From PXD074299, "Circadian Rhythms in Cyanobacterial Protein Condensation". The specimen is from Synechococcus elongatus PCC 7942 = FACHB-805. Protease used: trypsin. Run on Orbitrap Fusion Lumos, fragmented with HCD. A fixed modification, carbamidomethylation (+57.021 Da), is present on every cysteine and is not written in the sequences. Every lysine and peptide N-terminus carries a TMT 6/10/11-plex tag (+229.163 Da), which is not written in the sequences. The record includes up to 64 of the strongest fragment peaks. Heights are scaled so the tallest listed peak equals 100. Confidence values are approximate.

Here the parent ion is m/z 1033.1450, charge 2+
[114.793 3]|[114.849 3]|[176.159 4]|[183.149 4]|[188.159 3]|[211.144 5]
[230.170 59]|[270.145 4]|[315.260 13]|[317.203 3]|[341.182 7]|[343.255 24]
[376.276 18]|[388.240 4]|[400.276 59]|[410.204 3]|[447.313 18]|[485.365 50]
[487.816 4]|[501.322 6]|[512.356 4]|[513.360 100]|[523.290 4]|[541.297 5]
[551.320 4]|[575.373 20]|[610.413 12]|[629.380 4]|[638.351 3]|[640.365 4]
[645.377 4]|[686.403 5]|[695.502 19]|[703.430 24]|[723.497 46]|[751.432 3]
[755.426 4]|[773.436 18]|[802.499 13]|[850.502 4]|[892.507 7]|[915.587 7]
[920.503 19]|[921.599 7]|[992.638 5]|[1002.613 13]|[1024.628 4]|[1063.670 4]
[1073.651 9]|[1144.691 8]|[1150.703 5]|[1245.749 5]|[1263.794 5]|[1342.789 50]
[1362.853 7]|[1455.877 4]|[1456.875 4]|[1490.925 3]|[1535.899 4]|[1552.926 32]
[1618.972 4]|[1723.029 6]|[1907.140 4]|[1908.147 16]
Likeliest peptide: LGLPLPTAASLVQQAK [very strong, 99%]
Calculated mass: 2064.2713 Da | Precursor error: +2.0 ppm | Intensity explained: 83% | Residues the ladder does not order: P6-T7
Peak identities:
int. LP-CO 183.149
int. LP 211.144
cleaved tag 230.170
int. PTA 270.145
a_1 315.260
int. PTAA 341.182
b_1 343.255
y_1 376.276
b_2 400.276
y_2 447.313
a_3 485.365
b_3 513.360
int. PTAASL 541.297
int. PLPTAA 551.320
y_3 575.373
b_4 610.413
y_4-NH3 686.403
a_5 695.502
y_4 703.430
b_5 723.497
y_5 802.499
y_6 915.587
b_7 921.599
b_8 992.638
y_7 1002.613
parent-NH3^2 1024.628
b_9 1063.670
y_8 1073.651
y_9 1144.691
b_10 1150.703
b_11 1263.794
y_11 1342.789
b_12 1362.853
y_12 1455.877
y_12 iso1 1456.875
b_13 1490.925
y_13-NH3 1535.899
y_13 1552.926
b_14 1618.972
y_15 1723.029